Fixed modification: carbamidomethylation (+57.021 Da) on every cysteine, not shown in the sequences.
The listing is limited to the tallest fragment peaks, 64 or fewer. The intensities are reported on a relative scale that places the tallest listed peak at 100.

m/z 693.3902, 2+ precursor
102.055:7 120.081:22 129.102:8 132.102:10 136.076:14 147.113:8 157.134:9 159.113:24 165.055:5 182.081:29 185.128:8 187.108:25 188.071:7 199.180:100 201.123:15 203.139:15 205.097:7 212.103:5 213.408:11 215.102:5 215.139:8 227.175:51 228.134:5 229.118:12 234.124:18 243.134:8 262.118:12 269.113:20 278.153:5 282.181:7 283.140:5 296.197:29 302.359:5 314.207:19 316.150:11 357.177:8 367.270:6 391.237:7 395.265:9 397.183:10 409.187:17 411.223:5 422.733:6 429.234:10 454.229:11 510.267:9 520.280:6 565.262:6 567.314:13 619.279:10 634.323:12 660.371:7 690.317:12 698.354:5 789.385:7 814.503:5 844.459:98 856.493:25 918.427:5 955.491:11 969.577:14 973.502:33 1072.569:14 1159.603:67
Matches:
#1 ILSVEPINELMK (0.99)
PTMs: none | Calculated mass: 1384.7636 Da | Intensity explained: 65% | Cleavages seen: 9 of 11 | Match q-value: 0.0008 | Measured neutral mass: 1384.766 Da
Peak annotations: 102.055 = Imm-E, 129.102 = y1-H2O, 147.113 = y1, 159.113 = int. SV-CO, 187.108 = int. SV, 199.180 = a2, 201.123 = int. LS, 215.139 = int. EL-CO, 227.175 = b2, 228.134 = int. IN, 229.118 = int. VE, 243.134 = int. EL, 278.153 = y2, 296.197 = b3-H2O, 314.207 = b3, 316.150 = int. SVE, 357.177 = int. INE, 391.237 = y3, 395.265 = b4-H2O, 422.733 = y7++, 429.234 = int. LSVE, 454.229 = int. EPIN, 520.280 = y4, 567.314 = int. PINEL, 634.323 = y5, 698.354 = int. PINELM, 844.459 = y7, 955.491 = y8-H2O, 973.502 = y8, 1072.569 = y9, 1159.603 = y10

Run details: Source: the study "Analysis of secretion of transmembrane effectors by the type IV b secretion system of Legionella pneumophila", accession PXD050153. Species of origin: Legionella pneumophila. Protein cleavage by trypsin. Instrument = Q Exactive; fragmentation = HCD.